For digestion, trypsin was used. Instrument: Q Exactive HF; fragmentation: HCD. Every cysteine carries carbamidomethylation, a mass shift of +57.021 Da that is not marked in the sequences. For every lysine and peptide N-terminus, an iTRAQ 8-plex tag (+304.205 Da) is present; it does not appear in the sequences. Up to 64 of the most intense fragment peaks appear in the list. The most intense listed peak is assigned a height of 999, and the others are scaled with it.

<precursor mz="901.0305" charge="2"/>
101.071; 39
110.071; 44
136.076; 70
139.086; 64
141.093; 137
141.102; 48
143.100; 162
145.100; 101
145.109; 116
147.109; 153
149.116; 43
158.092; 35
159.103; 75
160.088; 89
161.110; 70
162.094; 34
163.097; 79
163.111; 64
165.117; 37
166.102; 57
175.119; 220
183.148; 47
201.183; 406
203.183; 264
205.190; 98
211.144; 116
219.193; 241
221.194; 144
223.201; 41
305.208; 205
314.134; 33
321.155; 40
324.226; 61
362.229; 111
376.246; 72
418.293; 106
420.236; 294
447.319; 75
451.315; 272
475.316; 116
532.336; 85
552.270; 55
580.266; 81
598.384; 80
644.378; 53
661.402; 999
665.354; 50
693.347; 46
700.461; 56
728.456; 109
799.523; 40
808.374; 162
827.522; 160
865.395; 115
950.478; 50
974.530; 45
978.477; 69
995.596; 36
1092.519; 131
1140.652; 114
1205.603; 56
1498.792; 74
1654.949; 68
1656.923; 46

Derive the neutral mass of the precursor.
Using (m/z − 1.00728) × 2, the mass is 1800.046 Da.

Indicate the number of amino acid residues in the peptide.
Peptide length = 14 residues.

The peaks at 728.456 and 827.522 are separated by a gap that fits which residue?
The spacing of 99.066 matches valine (V), whose residue mass is 99.068.

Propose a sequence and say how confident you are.
GLGPVVPTDPLIYR
Confidence in the match: very high

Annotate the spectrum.
y1: 175.119
y5: 661.402
y8: 974.530
b1: 362.229
b2: 475.316
b3: 532.336
b5: 728.456
b6: 827.522
b9: 1140.652
y1-NH3: 158.092
y2-NH3: 321.155
y5-NH3: 644.378
a2: 447.319
a5: 700.461
int PTD: 314.134
int PLI: 324.226
imm. Y: 136.076

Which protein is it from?
Cyanate hydratase (cynS, B0JRV9), residues 73 to 86.

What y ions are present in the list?
y1, y5 and y8.